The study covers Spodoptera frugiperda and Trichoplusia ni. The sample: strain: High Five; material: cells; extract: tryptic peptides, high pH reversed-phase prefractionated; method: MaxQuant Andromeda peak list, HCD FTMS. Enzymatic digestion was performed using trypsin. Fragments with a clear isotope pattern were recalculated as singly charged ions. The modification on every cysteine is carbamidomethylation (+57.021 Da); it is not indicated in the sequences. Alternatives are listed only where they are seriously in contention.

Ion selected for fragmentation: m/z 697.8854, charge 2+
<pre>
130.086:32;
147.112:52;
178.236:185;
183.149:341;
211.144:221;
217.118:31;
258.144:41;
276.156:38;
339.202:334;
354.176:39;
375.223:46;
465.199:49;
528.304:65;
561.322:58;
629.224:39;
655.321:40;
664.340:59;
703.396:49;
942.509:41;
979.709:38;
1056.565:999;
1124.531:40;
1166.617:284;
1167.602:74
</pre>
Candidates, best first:
  PIQPQQAASVVEK | almost certain
Mods: none; Chemical formula: C61H103N17O20; Explained intensity: 82%; Bond coverage: 7 of 12; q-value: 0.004; Precursor neutral mass: 1393.756 Da; Specificity: one end was not made by the enzyme; Residues whose order the peaks leave open: P1-I2, P4-Q6, S9-V10
Peak labels: {"130.086": "y1-NH3", "147.112": "y1", "183.149": "a2", "211.144": "b2", "258.144": "y2-H2O", "276.156": "y2", "339.202": "b3", "354.176": "int(QPQ)", "375.223": "y3", "561.322": "y5", "703.396": "y7", "1056.565": "y10", "1166.617": "y11-H2O", "1167.602": "y11-NH3"}